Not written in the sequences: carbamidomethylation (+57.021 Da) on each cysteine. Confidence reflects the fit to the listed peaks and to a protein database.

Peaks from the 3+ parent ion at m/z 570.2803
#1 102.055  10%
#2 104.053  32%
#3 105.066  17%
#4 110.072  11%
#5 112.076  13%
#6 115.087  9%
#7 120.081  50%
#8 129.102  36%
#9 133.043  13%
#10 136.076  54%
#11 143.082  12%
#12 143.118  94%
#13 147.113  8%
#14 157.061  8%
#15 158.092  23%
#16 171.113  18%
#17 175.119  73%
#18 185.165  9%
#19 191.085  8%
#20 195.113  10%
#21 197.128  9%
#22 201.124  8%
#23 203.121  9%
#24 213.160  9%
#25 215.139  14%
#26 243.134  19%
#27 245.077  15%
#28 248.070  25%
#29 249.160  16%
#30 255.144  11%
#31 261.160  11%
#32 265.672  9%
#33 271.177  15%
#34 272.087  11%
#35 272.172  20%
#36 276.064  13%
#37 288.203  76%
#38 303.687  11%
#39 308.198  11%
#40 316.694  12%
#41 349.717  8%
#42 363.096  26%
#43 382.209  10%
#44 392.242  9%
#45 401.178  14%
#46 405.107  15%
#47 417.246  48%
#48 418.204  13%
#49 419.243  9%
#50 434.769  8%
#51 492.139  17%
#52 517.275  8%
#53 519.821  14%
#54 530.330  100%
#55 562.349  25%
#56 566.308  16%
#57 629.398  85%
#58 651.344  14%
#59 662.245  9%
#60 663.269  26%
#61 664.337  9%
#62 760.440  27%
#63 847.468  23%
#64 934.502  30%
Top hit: GISCDELSSMVLELR (99%)
Elemental formula: C70H121N19O26S2
Protein: Thrombospondin-1 (THBS1, P07996)
Residues: 271-285
Taxon: Homo sapiens
Neutral mass: 1707.819 Da
Peaks accounted for:
y4: 530.330
a2: 143.118
y5: 629.398
y2: 288.203
y1: 175.119
y3: 417.246
M immonium: 104.053
y8: 934.502
y6: 760.440
internal SCD: 363.096
internal SC: 248.070
y7: 847.468
y1-NH3: 158.092
internal EL: 243.134
b2: 171.113
internal SCDE: 492.139
internal CDE: 405.107
y2-NH3: 271.177
internal DE: 245.077
internal EL-CO: 215.139
internal CD: 276.064
C(cam) immonium: 133.043
E immonium: 102.055
internal VL: 213.160
b6: 662.245
internal VL-CO: 185.165
y4^2+: 265.672
internal IS: 201.124

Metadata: Species sampled: Homo sapiens. Experimental condition: strain: normal human dermal fibroblasts (primary); material: cell culture supernatant (secreted proteins); treatment: untreated control; method: label-free DDA, Q Exactive. The fragmentation method was HCD.